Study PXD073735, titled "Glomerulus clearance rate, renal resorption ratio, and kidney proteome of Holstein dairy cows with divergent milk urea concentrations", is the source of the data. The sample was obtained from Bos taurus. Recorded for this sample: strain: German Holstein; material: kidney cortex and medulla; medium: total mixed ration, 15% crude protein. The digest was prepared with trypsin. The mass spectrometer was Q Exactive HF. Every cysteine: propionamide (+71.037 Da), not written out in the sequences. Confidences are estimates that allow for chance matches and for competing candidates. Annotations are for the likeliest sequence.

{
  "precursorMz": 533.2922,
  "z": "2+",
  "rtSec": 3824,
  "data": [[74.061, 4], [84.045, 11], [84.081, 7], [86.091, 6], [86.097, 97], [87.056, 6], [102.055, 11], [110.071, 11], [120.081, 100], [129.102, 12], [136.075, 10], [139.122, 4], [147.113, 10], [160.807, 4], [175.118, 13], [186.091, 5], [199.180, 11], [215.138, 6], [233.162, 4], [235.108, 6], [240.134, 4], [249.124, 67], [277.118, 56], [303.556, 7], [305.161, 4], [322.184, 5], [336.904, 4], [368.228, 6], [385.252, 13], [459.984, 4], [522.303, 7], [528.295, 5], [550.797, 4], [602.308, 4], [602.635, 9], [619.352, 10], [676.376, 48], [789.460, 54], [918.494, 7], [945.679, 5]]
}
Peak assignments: 175.12 (y1 +R), 385.25 (y3 +PI), 619.35 (y5 +SF), 676.38 (y6 +G), 789.46 (y7 +L), 918.49 (y8 +E), 277.12 (b2 +FE), 368.23 (y3-NH3), 249.12 (a2), 235.11 (SF internal), 84.05 (Imm-E-H2O), 86.10 (Imm-L/I), 102.06 (Imm-E), 120.08 (Imm-F)
Match: FELGSFPIR, 99%
Chemical formula: C51H76N12O13; Calculated mass: 1064.5655 Da; Precursor mass error: +4.1 ppm; Share of listed intensity explained: 75%; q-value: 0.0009; Precursor neutral mass: 1064.570 Da